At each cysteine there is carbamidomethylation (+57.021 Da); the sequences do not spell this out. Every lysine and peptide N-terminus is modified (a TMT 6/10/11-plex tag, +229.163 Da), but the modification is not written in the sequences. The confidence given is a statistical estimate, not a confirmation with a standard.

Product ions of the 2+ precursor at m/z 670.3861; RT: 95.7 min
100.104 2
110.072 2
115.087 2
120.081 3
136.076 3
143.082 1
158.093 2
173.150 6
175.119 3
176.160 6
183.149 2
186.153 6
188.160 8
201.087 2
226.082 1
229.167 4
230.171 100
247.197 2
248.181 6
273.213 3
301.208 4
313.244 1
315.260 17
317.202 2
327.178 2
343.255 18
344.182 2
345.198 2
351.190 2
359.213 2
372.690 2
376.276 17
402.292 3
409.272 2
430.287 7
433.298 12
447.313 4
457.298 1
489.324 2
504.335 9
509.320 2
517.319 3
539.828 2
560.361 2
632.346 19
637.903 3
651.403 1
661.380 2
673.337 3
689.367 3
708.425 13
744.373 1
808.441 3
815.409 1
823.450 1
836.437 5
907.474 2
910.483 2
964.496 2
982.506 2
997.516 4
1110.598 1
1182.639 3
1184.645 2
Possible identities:
#1 LSSDGFAGK	confident
Calculated monoisotopic mass: 1338.7549 Da
Mass error: +2.0 ppm
Share of listed intensity explained: 69%
Bond coverage: 8 of 8
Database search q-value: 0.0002
Fragment annotation:
100.104 2 unassigned
110.072 2 unassigned
115.087 2 unassigned
120.081 3 imm(F)
136.076 3 unassigned
143.082 1 unassigned
158.093 2 unassigned
173.150 6 unassigned
175.119 3 unassigned
176.160 6 unassigned
183.149 2 unassigned
186.153 6 unassigned
188.160 8 unassigned
201.087 2 unassigned
226.082 1 unassigned
229.167 4 unassigned
230.171 100 whole tag
247.197 2 unassigned
248.181 6 unassigned
273.213 3 unassigned
301.208 4 unassigned
313.244 1 unassigned
315.260 17 a_1
317.202 2 unassigned
327.178 2 unassigned
343.255 18 b_1
344.182 2 unassigned
345.198 2 unassigned
351.190 2 unassigned
359.213 2 unassigned
372.690 2 unassigned
376.276 17 y_1
402.292 3 a_2
409.272 2 unassigned
430.287 7 b_2
433.298 12 y_2
447.313 4 unassigned
457.298 1 unassigned
489.324 2 a_3
504.335 9 y_3
509.320 2 unassigned
517.319 3 b_3
539.828 2 unassigned
560.361 2 unassigned
632.346 19 b_4
637.903 3 unassigned
651.403 1 y_4
661.380 2 precursor-18^2
673.337 3 unassigned
689.367 3 b_5
708.425 13 y_5
744.373 1 unassigned
808.441 3 a_6
815.409 1 unassigned
823.450 1 y_6
836.437 5 b_6
907.474 2 b_7
910.483 2 y_7
964.496 2 b_8
982.506 2 unassigned
997.516 4 y_8
1110.598 1 unassigned
1182.639 3 unassigned
1184.645 2 unassigned

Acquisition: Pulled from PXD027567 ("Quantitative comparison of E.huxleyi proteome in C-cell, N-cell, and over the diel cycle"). Organism(s): Emiliania huxleyi. The proteins had been digested by trypsin. For these measurements the instrument was Q Exactive HF and fragmentation was done by HCD.